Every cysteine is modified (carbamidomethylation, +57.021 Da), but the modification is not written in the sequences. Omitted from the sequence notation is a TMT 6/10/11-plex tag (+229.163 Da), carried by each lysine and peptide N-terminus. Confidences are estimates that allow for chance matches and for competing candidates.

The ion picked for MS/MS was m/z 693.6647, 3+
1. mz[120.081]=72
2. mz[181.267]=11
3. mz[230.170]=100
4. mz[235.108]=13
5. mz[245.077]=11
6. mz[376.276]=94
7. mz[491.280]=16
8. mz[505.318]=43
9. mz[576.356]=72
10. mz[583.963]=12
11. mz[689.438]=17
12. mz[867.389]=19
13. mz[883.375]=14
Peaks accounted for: {"immonium F": 120.081, "intact tag": 230.170, "y1": 376.276, "b2": 491.280, "y2": 505.318, "y3": 576.356, "y4": 689.438, "b5": 867.389}
First choice: FNTCDFDNM[+15.9949]LAEK, near certain
Modified residues: oxidation on M9
Monoisotopic mass: 2077.9855 Da
Precursor mass error: -6.3 ppm
Matched intensity: 88%
Backbone bonds with an ion: 6 of 12

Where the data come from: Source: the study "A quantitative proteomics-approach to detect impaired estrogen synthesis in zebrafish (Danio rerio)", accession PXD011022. The sample derives from Danio rerio. Recorded for this sample: material: testis; time: 21 days exposure. Enzyme: trypsin. Instrument for these spectra: Q Exactive.